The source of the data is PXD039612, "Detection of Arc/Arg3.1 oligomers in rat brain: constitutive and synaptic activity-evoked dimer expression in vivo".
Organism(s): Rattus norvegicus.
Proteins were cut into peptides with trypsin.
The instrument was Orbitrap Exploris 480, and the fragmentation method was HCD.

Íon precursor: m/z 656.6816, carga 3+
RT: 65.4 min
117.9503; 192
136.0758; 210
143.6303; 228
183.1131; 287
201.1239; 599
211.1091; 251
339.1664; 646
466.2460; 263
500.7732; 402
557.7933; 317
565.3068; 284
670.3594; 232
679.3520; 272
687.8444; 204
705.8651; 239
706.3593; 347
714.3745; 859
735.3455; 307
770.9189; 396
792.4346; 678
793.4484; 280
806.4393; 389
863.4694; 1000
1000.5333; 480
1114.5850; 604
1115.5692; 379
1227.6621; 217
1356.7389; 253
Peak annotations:
466.2460 y3
565.3068 y4
792.4346 y6
863.4694 y7
1000.5333 y8
500.7732 y8++
1114.5850 y9
557.7933 y9++
1227.6621 y10
714.3745 y12++
770.9189 y13++
806.4393 y14++
705.8651 y12-NH3++
211.1091 b2-H2O
339.1664 b3-H2O
201.1239 a2
136.0758 imm. Y
Candidate sequences: {"EVQALAELNHANIVQYR": "99%"}
Cleavages seen: 10 of 16
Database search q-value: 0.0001
From protein: Interferon-induced, double-stranded RNA-activated protein kinase (Eif2ak2, Q63184)
Residues: 277-293
Taxon: Rattus norvegicus